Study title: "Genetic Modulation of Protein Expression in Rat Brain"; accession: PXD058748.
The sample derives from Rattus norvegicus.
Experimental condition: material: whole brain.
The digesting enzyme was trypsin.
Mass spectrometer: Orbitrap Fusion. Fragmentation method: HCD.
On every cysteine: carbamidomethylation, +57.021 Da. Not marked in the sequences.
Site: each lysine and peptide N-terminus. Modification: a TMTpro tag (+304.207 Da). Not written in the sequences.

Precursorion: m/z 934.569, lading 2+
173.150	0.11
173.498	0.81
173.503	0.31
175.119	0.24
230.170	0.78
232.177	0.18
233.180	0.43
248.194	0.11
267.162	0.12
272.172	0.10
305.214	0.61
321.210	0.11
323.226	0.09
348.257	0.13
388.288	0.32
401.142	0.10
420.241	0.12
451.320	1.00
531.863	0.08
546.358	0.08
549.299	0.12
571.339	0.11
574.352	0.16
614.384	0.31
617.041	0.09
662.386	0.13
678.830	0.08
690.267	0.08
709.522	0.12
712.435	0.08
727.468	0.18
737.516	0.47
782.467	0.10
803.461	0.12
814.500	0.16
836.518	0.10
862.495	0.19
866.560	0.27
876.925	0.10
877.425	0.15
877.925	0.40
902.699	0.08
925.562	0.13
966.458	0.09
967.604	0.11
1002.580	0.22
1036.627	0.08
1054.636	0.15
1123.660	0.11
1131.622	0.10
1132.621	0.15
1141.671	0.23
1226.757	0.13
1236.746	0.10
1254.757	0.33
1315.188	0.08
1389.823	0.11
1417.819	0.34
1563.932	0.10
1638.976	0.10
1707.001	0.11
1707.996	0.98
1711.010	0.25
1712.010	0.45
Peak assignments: 451.32 = y1, 614.38 = y2, 727.47 = y3, 814.50 = y4, 1002.58 = y6, 1131.62 = y7, 737.52 = b1, 866.56 = b2, 967.60 = b3, 1054.64 = b4, 1141.67 = b5, 571.34 = b5^2, 1254.76 = b6, 1417.82 = b7, 1036.63 = b4-H2O, 1123.66 = b5-H2O, 1236.75 = b6-H2O, 709.52 = a1, 1226.76 = a6, 1389.82 = a7, 925.56 = parent-H2O^2, 305.21 = tag ion, 1132.62 = y7 iso1
Putative IDs:
- KETSSLYK, probability 99%
Molecular formula: C66[13C]21H145N13[15N]6O24 | Theoretical neutral mass: 1867.1236 Da | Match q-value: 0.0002 | Source protein: Glioblastoma amplified sequence (Nipsnap2, Q5RK08) | Measured neutral mass: 1867.123 Da | Order not shown by the fragments: none